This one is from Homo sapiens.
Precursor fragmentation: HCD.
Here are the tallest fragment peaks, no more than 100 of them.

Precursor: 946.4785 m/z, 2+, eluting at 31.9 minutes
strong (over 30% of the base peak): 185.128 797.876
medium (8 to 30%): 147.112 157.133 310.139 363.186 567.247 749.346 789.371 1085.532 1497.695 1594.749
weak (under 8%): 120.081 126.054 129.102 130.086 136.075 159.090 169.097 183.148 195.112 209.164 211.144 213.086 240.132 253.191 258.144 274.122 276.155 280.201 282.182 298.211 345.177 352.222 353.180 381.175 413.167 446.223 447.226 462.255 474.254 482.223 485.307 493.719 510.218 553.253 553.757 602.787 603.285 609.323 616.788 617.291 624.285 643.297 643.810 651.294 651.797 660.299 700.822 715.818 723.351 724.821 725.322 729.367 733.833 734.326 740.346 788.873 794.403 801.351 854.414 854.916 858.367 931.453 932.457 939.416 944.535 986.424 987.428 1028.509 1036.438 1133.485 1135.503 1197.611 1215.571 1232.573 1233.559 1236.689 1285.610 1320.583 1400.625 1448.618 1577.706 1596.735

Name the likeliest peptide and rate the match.
ALLPPDAEGPHGQFVSEK (0.99)

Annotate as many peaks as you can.
mz,ion
147.112,y1
276.155,y2
363.186,y3
462.255,y4
609.323,y5
794.403,y7
931.453,y8
1028.509,y9
1085.532,y10
1285.610,y12
1400.625,y13
700.822,y13^2
1497.695,y14
749.346,y14^2
1594.749,y15
797.876,y15^2
854.414,y16^2
185.128,b2
298.211,b3
129.102,y1-18
130.086,y1-17
258.144,y2-18
345.177,y3-18
740.346,y14-18^2
1577.706,y15-17
788.873,y15-18^2
789.371,y15-17^2
280.201,b3-18
157.133,a2
183.148,int. LP-28
195.112,int. PP
211.144,int. LP
213.086,int. PD
310.139,int. PPD
381.175,int. PPDA
413.167,int. PDAE
510.218,int. PPDAE
120.081,immonium F
854.916,y16^2 iso1
932.457,y8 iso1